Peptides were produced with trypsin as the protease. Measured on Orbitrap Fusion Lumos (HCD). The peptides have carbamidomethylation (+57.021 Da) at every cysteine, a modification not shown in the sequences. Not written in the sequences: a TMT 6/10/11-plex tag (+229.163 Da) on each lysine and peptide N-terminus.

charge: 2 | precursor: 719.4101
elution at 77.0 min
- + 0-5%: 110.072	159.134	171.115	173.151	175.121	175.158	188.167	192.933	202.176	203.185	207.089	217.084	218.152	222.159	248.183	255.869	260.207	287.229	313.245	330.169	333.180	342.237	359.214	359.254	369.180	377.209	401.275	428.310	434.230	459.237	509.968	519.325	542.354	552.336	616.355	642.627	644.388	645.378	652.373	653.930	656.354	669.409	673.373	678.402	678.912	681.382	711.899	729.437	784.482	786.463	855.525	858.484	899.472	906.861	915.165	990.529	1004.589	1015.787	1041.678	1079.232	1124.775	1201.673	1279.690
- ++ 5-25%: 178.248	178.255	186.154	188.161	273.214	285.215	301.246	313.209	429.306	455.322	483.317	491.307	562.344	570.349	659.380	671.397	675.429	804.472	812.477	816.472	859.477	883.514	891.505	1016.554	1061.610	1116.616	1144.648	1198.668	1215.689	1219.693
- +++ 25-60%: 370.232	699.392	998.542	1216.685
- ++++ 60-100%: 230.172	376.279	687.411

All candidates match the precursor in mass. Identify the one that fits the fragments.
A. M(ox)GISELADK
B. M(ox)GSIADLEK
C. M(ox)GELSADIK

It's A: M(ox)GISELADK.

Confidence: very high
Fragment annotation: {"230.172": "cleaved tag", "330.169": "internal ISE", "359.254": "y1-NH3+", "370.232": "b2-CH4SO+", "376.279": "y1+", "377.209": "b1+", "434.230": "b2+", "483.317": "b3-CH4SO+", "491.307": "y2+", "519.325": "a3+", "562.344": "y3+", "570.349": "b4-CH4SO+", "675.429": "y4+", "687.411": "precursor-CH4SO++", "699.392": "b5-CH4SO+", "786.463": "y5-H2O+", "804.472": "y5+", "812.477": "b6-CH4SO+", "883.514": "b7-CH4SO+", "891.505": "y6+", "998.542": "b8-CH4SO+", "1004.589": "y7+", "1061.610": "y8+"}